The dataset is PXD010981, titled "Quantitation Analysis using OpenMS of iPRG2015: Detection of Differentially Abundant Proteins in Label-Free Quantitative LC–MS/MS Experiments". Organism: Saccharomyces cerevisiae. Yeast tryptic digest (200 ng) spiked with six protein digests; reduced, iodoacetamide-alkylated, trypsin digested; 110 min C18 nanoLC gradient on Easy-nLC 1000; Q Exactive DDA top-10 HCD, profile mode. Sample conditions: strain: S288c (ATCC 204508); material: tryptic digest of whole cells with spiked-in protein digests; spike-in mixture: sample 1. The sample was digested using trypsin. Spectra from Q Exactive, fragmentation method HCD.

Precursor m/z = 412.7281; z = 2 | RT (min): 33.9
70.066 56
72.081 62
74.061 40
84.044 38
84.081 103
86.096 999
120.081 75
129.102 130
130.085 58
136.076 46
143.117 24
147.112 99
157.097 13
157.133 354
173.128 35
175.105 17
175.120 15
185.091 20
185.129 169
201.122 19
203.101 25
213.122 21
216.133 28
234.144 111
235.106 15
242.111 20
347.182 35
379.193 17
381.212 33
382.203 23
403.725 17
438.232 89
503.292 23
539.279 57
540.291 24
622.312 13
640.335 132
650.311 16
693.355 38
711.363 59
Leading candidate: LATTGFSK (99%)
Calculated mass: 823.4440 Da
Bonds covered: 7 of 7
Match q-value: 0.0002
Order not fixed by the main ion series: none
Ions assigned:
- 74.061: imm T
- 84.081: imm K-NH3
- 86.096: imm L/I
- 120.081: imm F
- 129.102: y1-H2O
- 130.085: y1-NH3
- 147.112: y1
- 157.133: a2
- 185.091: int. TT-H2O
- 185.129: b2
- 203.101: int. TT
- 216.133: y2-H2O
- 234.144: y2
- 235.106: int. FS
- 347.182: y7-H2O++
- 381.212: y3
- 403.725: precursor-H2O++
- 438.232: y4
- 539.279: y5
- 622.312: y6-H2O
- 640.335: y6
- 693.355: y7-H2O
- 711.363: y7